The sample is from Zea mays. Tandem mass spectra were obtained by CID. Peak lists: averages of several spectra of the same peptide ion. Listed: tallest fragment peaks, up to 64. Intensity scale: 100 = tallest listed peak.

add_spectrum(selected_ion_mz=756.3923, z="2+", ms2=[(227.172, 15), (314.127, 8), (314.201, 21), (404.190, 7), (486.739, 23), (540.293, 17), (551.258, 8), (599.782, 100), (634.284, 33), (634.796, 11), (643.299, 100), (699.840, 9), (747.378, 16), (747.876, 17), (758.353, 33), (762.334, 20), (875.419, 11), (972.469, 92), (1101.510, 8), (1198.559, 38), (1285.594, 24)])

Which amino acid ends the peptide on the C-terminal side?
K, that is, lysine.

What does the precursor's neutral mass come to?
In daltons, 1510.770, from (m/z − 1.00728) × 2.

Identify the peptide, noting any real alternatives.
ILSPEPLQTEC(cam)PK 99%

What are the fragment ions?
| m/z | ion |
|---|---|
| 599.782 | y10++ |
| 643.299 | y11++ |
| 972.469 | y8 |
| 1198.559 | y10 |
| 634.284 | y5 |
| 1285.594 | y11 |
| 486.739 | y8++ |
| 314.201 | b3 |
| 762.334 | y6 |
| 540.293 | b5 |
| 747.876 | prec-NH3++ |
| 747.378 | prec-H2O++ |
| 227.172 | b2 |
| 875.419 | y7 |
| 699.840 | y12++ |
| 551.258 | y9++ |
| 1101.510 | y9 |
| 314.127 | int. SPE |
| 404.190 | y3 |

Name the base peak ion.
The m/z 599.782 peak is y10++, meaning the last 10 residues (PEPLQTECPK), charge 2+.

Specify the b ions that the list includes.
b2, b3 and b5.

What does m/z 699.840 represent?
m/z 699.840 is identified as y12++, representing the last 12 residues (LSPEPLQTECPK), charge 2+.